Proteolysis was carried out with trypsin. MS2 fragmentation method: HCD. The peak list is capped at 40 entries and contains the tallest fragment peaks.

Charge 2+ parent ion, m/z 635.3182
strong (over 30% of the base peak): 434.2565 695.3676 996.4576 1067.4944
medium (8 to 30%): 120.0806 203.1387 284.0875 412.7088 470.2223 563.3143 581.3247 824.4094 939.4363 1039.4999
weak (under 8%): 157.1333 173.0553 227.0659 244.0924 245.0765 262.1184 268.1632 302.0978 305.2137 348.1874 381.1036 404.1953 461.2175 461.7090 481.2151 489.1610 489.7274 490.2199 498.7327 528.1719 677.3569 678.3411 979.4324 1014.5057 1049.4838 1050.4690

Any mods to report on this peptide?
Yes. Modification(s): a TMTpro tag on the N-terminus.

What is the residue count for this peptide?
Number of residues: 9.

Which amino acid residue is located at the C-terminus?
Alanine, i.e. A.

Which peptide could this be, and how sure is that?
(+304.21)-EFNEDGALA [confident]

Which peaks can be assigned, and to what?
203.1387 (y2) | 434.2565 (b1) | 581.3247 (b2) | 695.3676 (b3) | 824.4094 (b4) | 939.4363 (b5) | 996.4576 (b6) | 1067.4944 (b7) | 563.3143 (b2-H2O) | 677.3569 (b3-H2O) | 678.3411 (b3-NH3) | 979.4324 (b6-NH3) | 1049.4838 (b7-H2O) | 1050.4690 (b7-NH3) | 1039.4999 (a7) | 173.0553 (DG internal) | 227.0659 (ED-H2O internal) | 244.0924 (NE internal) | 245.0765 (ED internal) | 262.1184 (FN internal) | 284.0875 (EDG-H2O internal) | 302.0978 (EDG internal) | 120.0806 (immonium F) | 305.2137 (tag ion)

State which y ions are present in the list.
y2.

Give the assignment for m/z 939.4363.
The ion at m/z 939.4363 is b5, corresponding to the first 5 residues (EFNED), charge 1+.